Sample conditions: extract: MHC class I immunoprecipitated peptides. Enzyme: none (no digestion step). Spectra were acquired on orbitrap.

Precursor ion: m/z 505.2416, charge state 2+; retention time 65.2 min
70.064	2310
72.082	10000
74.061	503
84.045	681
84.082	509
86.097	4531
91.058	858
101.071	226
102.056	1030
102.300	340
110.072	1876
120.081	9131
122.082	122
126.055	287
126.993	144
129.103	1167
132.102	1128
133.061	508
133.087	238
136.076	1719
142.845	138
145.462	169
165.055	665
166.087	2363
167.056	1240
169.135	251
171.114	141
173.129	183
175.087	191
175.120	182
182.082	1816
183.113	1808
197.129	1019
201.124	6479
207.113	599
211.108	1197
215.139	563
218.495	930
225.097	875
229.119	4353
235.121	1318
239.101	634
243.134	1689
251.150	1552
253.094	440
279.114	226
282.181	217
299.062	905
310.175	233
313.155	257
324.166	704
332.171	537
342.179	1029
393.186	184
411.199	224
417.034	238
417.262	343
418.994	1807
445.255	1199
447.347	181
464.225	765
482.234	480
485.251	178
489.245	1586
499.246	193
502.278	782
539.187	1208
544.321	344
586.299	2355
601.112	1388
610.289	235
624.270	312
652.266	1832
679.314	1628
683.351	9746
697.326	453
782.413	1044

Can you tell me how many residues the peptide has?
Its length is 9 residues.

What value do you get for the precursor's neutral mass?
Multiplying (m/z − 1.00728) by 2 gives a neutral mass of 1008.469 Da.

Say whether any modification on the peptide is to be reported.
No reportable modification.

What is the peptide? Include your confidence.
SHVSAQSFF - confident

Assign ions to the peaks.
{"y1 +F": 166.087, "y2 +F": 313.155, "b2 +SH": 225.097, "b3 +V": 324.166, "b4 +S": 411.199, "b5 +A": 482.234, "b6 +Q": 610.289, "b7 +S": 697.326, "b4-H2O": 393.186, "b5-H2O": 464.225, "b7-H2O": 679.314, "immonium V": 72.082, "immonium Q-NH3": 84.045, "immonium Q": 101.071, "immonium H": 110.072, "immonium F": 120.081}

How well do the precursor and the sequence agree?
Calculated m/z 505.2405 implies an error of +2.1 ppm.